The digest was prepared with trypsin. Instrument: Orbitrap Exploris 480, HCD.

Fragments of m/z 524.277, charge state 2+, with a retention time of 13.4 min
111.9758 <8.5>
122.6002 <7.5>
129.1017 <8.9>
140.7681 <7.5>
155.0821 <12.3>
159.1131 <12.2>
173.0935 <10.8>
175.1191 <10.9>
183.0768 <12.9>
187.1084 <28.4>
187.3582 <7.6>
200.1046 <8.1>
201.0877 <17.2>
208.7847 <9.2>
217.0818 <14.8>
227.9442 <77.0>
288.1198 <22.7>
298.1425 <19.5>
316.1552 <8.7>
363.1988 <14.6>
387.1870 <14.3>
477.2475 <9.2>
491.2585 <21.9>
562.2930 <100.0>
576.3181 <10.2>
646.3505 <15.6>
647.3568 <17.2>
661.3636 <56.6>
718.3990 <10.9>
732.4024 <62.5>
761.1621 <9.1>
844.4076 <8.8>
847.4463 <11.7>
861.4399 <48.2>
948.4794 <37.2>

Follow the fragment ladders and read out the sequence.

The precursor is at m/z 524.277, its charge is 2+, and its neutral mass is 1046.539 Da.

y ladder (C-terminus first), start = water + proton (19.018):
y1 175.1191: +156.1013 = R
y3 363.1988: +188.0797 = a gap that could be G + M, or S + T
y4 491.2585: +128.0597 = Q
y5 562.2930: +71.0345 = A
y6 661.3636: +99.0706 = V
y7 732.4024: +71.0388 = A
y8 861.4399: +129.0375 = E
y9 948.4794: +87.0395 = S
Remainder from the last y ion to MH+: 99.07 = V

b ions, from the N-terminus, starting at a proton (1.007):
b2 187.1084: +186.1011 = a gap that could be S + V
b3 316.1552: +129.0468 = E
b4 387.1870: +71.0318 = A

These steps get as far as VSEAVAQ[188.0797]R, leaving the gaps open.

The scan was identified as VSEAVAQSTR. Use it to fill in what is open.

Gap 188.0797 -> ST (188.080)
Total: 1046.536 Da calculated, 1046.539 Da from the precursor.

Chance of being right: 99%
Marked peaks:
159.1131  a2+
173.0935  internal EA-CO
175.1191  y1+
183.0768  internal EA-H2O
187.1084  b2+
200.1046  internal AQ
201.0877  internal EA
217.0818  internal SE
288.1198  internal SEA
298.1425  b3-H2O+
316.1552  b3+
363.1988  y3+
387.1870  b4+
491.2585  y4+
562.2930  y5+
661.3636  y6+
732.4024  y7+
844.4076  y8-NH3+
861.4399  y8+
948.4794  y9+